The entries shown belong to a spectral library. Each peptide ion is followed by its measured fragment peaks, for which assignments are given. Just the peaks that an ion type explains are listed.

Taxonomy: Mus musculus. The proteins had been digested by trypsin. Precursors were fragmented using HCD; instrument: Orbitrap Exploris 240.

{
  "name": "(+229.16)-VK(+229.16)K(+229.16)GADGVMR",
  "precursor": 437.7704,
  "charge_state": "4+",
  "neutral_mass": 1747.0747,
  "peak_list": [[112.085,17,"imm R-NH3"],[158.090,20,"y1-NH3"],[175.116,80,"y1"],[230.166,53,"whole tag"],[289.128,18,"y2-NH3"],[301.239,10,"a1"],[329.234,9,"b1"],[429.612,60,"b6^3"],[448.619,50,"b7^3"],[462.242,100,"y4"],[473.948,7,"y9^3"],[481.640,13,"b8^3"],[531.792,6,"y8^2"],[577.268,9,"y5"],[643.910,10,"b6^2"],[672.423,21,"b7^2"],[705.322,19,"y7"],[710.419,8,"y9^2"]]
}
Probability correct: 99%

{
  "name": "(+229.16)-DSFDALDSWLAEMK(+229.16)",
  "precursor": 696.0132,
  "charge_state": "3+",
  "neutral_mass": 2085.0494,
  "peak_list": [[120.079,21,"imm F"],[159.089,100,"imm W"],[230.166,29,"whole tag"],[376.271,80,"y1"],[507.308,47,"y2"],[636.349,50,"y3"],[694.313,80,"b4"],[707.382,81,"y4"],[765.347,93,"b5"],[993.455,42,"b7"],[1062.477,45,"b8-H2O"],[1080.486,44,"b8"]]
}
Probability correct: 99%